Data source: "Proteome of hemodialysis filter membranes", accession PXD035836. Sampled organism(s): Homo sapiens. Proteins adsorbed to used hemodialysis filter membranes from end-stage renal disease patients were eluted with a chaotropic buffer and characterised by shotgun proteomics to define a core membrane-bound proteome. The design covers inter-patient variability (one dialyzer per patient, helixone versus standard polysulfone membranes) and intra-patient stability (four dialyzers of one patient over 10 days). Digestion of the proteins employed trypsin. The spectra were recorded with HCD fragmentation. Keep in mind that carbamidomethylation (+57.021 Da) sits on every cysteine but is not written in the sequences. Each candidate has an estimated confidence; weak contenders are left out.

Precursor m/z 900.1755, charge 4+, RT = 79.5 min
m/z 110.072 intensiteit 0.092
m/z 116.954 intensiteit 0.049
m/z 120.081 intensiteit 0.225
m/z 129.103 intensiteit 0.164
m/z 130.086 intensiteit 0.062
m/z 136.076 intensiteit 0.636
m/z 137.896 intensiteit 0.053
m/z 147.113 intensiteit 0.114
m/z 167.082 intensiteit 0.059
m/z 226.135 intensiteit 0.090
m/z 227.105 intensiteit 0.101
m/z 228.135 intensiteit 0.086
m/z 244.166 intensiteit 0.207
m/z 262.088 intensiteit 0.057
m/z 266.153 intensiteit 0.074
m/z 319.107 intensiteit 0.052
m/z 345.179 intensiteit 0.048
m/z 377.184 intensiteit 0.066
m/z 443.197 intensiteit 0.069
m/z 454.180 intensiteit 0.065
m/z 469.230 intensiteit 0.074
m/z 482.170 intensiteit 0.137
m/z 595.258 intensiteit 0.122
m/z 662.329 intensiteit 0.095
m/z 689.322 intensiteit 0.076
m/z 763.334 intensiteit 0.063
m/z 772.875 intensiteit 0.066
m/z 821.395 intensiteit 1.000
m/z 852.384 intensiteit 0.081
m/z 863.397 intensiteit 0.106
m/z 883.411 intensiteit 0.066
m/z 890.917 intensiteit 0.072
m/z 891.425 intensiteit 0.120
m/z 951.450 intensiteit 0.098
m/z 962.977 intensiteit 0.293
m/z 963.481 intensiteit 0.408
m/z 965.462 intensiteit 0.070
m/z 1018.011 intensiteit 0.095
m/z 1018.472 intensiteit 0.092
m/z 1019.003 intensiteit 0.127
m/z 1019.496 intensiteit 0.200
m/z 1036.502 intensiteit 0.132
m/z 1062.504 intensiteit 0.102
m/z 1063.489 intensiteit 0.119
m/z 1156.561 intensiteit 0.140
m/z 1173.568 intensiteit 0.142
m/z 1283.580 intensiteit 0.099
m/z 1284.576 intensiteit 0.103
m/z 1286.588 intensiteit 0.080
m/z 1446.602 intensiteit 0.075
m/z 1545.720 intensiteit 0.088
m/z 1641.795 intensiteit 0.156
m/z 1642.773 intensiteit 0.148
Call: TCGYIPELEYGYVQPSVPPYQHGVSVEVNCR (prob. 90%)
PTMs: only the fixed ones | Monoisotopic mass: 3596.6704 Da | Mass error: +0.7 ppm | Bonds covered: 14 of 30 | Taxon: Homo sapiens | Order not fixed by the main ion series: T1-C2, P6-E9, Y10-G11, P15-V17, P19-Q21, G23-V24, S25-R31
Peak identities: immonium H = 110.07 | immonium Y = 136.08 | int PE = 227.11 | int VQ = 228.14 | b2 = 262.09 | b3 = 319.11 | a4 = 454.18 | int PELE = 469.23 | b4 = 482.17 | b5 = 595.26 | int PELEYG = 689.32 | y13^2 = 772.88 | y14^2 = 821.40 | y7 = 863.40 | y17^2 = 962.98 | y17^2 M+1 = 963.48 | y18-18^2 = 1018.01 | y18-17^2 = 1018.47 | y9 = 1019.50 | b9 = 1063.49 | y10 = 1156.56 | b11 = 1283.58 | b11 M+1 = 1284.58 | b12 = 1446.60 | b13 = 1545.72 | y14 = 1641.80